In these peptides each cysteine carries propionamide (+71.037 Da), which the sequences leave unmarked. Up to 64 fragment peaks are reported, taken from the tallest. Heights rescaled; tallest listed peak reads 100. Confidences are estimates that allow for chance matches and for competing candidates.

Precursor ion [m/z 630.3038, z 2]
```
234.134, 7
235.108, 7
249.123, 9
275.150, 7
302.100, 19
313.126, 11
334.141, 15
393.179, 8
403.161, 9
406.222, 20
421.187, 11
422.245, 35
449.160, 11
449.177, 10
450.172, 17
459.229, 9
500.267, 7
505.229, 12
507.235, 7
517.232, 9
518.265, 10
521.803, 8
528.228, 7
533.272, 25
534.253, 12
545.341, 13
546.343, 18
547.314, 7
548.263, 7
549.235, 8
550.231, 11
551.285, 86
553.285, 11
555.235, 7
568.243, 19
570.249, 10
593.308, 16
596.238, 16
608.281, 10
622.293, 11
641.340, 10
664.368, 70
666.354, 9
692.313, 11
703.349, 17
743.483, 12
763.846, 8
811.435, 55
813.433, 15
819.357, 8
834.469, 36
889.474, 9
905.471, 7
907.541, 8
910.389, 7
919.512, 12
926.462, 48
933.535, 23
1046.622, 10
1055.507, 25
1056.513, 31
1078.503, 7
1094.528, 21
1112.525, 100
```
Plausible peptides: {"FGEDFIEQFK": 0.99}
Mods: none | Calculated mass: 1258.5870 Da | Protein: Heat shock 70 kDa protein 12A (HSPA12A, O43301) | Protein's organism: Homo sapiens | Order not fixed by the main ion series: Q8-K10
Peak labels: 302.100 is internal-GED; 334.141 is b(3); 406.222 is y(6)^2; 422.245 is y(3); 505.229 is internal-EDFI; 518.265 is internal-FIEQ; 533.272 is y(4)-18; 534.253 is y(4)-17; 551.285 is y(4); 568.243 is a(5); 596.238 is b(5); 664.368 is y(5); 811.435 is y(6); 926.462 is y(7); 1055.507 is y(8); 1056.513 is y(8) 13C; 1094.528 is y(9)-18; 1112.525 is y(9)

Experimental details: The sample derives from Homo sapiens. Sample details: material: cerebral cortex; clinical group: Alzheimer disease; extract: sarkosyl-insoluble fraction. Proteolysis: trypsin. Instrument | timsTOF Pro.